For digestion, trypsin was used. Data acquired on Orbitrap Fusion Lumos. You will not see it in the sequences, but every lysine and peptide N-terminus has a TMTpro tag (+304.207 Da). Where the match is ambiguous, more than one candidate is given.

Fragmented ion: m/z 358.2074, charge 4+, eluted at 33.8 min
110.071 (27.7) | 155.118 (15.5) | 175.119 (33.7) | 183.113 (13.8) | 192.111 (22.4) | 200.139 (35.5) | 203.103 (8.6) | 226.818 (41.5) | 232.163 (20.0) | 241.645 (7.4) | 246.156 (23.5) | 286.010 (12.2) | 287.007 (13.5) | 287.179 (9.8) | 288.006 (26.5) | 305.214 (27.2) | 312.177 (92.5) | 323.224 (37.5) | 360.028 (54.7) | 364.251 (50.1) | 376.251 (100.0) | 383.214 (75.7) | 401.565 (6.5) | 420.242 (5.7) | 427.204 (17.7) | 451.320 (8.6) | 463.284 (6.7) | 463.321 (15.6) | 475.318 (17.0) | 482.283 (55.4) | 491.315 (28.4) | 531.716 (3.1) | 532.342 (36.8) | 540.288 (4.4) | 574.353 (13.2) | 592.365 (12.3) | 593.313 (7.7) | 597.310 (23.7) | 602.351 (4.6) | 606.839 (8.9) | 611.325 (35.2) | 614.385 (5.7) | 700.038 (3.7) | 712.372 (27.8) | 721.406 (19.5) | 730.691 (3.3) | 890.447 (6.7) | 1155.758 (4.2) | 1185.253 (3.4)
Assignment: NISVTEVHAR
Confidence in the match: 0.99
PTMs: only the fixed ones | Chemical formula: C55[13C]7H105N17[15N]2O19 | Intensity explained: 34% | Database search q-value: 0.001 | Neutral mass: 1428.800 Da
Matched peaks: 383.214 -> y3, 482.283 -> y4, 532.342 -> b2, 611.325 -> y5, 175.119 -> y1, 712.372 -> y6, 110.071 -> immonium H, 305.214 -> tag ion, 246.156 -> y2, 192.111 -> y3^2+, 593.313 -> y5-18, 241.645 -> y4^2+, 602.351 -> b3-17